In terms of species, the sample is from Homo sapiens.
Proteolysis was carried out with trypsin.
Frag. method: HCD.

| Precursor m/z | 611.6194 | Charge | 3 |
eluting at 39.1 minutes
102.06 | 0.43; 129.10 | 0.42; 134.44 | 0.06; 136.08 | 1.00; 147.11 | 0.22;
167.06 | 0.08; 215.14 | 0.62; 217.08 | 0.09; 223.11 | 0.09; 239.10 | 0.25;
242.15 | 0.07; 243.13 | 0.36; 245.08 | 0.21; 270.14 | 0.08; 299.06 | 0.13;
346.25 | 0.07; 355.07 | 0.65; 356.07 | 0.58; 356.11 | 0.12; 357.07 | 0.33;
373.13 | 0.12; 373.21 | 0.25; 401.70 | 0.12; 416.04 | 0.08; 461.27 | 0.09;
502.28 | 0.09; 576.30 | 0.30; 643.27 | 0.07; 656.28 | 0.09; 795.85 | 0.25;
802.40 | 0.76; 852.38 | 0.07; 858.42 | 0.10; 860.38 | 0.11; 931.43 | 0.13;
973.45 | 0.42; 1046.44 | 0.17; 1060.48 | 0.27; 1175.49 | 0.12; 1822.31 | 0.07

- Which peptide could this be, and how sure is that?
  * IESSLQEDEPEN(deam)DAKK	high

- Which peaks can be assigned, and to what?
  802.40 [y7]; 215.14 [a2]; 102.06 [imm. E]; 129.10 [y1-H2O]; 243.13 [b2]; 576.30 [y5]; 795.85 [y14 2+]; 147.11 [y1]; 931.43 [y8]; 373.13 [int QED]; 1175.49 [y10]; 401.70 [y7 2+]; 860.38 [y15 2+]; 656.28 [int PEN(deam)DAK]; 461.27 [y4]; 346.25 [y3]; 643.27 [y11-H2O 2+]

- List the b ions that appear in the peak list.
  b2.

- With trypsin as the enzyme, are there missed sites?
  1 (after K15).